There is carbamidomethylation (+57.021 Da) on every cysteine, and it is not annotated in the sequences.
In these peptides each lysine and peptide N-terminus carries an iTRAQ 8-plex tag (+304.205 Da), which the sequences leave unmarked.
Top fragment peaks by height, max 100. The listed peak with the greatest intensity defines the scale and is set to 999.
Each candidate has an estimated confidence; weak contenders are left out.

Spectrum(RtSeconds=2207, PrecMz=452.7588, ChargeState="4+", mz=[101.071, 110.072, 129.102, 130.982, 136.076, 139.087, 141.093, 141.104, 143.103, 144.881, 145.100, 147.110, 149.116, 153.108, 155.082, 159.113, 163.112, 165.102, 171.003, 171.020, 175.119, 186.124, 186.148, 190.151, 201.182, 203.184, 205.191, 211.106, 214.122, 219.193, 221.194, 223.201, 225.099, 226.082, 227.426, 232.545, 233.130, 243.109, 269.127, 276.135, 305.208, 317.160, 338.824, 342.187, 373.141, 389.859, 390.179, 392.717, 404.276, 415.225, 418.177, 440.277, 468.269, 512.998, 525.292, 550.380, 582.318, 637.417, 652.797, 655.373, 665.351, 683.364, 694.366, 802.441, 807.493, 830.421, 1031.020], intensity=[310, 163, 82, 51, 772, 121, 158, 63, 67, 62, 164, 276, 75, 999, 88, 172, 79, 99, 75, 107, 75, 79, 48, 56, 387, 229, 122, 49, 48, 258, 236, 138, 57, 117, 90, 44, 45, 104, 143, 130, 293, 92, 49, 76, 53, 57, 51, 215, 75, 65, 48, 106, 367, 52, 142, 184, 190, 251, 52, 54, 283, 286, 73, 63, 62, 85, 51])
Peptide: YGGTFQNVSVK
Assignment confidence: 99%
Modifications: only the fixed ones; Molecular formula: C68[13C]14H130N20[15N]2O23; Error: -1.6 ppm; Cleavages seen: 7 of 10; Precursor neutral mass: 1807.006 Da; Order not shown by the fragments: Q6-V8, V10-K11
Annotation:
mz,ion
101.07,immonium Q
136.08,immonium Y
305.21,cleaved tag
440.28,a1
468.27,b1
525.29,b2
550.38,y2
582.32,b3
637.42,y3
665.35,b4-H2O
683.36,b4
830.42,b5

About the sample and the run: Source species: Capra hircus. The sample: strain: Anhui white goat; material: ovary; itraq mix: prepubertal and pubertal ovaries. The protease here was trypsin. Run on Q Exactive HF.